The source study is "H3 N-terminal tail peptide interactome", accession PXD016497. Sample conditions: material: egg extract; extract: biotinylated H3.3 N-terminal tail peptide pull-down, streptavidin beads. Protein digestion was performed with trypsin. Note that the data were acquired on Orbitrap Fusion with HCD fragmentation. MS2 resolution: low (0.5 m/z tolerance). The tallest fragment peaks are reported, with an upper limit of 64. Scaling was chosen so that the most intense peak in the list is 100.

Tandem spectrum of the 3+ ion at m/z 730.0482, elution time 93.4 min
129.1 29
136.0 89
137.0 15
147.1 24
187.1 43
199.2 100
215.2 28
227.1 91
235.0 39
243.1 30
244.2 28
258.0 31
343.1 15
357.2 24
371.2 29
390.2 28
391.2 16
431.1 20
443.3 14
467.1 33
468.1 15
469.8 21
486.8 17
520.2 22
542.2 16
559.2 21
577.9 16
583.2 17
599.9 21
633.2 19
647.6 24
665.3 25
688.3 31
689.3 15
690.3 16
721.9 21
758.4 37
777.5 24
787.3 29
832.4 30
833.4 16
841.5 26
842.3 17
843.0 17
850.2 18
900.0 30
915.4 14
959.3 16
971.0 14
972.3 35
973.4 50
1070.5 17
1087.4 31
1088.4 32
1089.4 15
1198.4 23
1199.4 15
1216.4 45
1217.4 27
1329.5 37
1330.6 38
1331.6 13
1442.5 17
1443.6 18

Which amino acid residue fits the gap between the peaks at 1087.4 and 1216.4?
Gap: 129.0 | Match: glutamate (E) | Residue mass: 129.0

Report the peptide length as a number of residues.
Length: 18 residues.

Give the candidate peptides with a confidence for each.
LLYVQELLEDGQVEQFHK, 99%

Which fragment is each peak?
136.0 → imm(Y)
147.1 → y1+
199.2 → a2+
227.1 → b2+
390.2 → b3+
431.1 → y3+
486.8 → y8++ or b8++
542.2 → y4-NH3+ or b9-H2O++
559.2 → y4+
665.3 → y11++
688.3 → y5+
689.3 → y5+ isotope
721.9 → y12++
787.3 → y6+
842.3 → b7-NH3+ or y14-NH3++
850.2 → y14++
900.0 → y15++
915.4 → y7+
972.3 → y8+
1087.4 → y9+
1198.4 → y10-H2O+ or b10-H2O+
1216.4 → y10+
1217.4 → y10+ isotope
1329.5 → y11+
1330.6 → y11+ isotope
1442.5 → y12+
1443.6 → y12+ isotope

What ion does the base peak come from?
The signal at m/z 199.2 is annotated a2+: the first 2 residues (LL), charge 1+, minus CO.

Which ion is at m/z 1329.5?
m/z 1329.5 = y11+; the last 11 residues (LEDGQVEQFHK), charge 1+.